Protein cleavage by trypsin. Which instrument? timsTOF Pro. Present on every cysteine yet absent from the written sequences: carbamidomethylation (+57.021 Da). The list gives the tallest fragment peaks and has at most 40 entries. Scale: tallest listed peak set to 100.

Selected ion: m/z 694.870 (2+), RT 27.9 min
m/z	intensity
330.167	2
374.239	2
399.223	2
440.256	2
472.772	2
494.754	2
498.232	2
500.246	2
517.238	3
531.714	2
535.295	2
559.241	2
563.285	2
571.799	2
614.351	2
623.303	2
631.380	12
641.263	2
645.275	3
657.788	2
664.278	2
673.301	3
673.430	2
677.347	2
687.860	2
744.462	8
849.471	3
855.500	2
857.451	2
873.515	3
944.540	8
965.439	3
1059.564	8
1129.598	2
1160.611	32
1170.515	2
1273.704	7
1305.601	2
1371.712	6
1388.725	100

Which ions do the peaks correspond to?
[(374.239, "y3 +LNK"), (631.380, "y5 +KE"), (744.462, "y6 +I"), (873.515, "y7 +E"), (944.540, "y8 +A"), (472.772, "y8^2+"), (1059.564, "y9 +D"), (1160.611, "y10 +T"), (1273.704, "y11 +L"), (330.167, "b3 +DLT"), (645.275, "b6 +DAE"), (614.351, "y5-NH3"), (855.500, "y7-H2O"), (571.799, "y10-H2O^2+"), (1388.725, "prec")]

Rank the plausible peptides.
1) DLTDAEIKELNK (almost certain, 99%)

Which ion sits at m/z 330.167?
m/z 330.167 is labelled b3, which refers to the first 3 residues (DLT), charge 1+.

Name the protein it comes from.
Pseudouridine synthase (Q8RIU2), residues 220 to 231; it is shared, with other genes numbering 1.

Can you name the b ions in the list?
b3 and b6.

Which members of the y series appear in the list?
y3, y5, y6, y7, y8, y9, y10 and y11.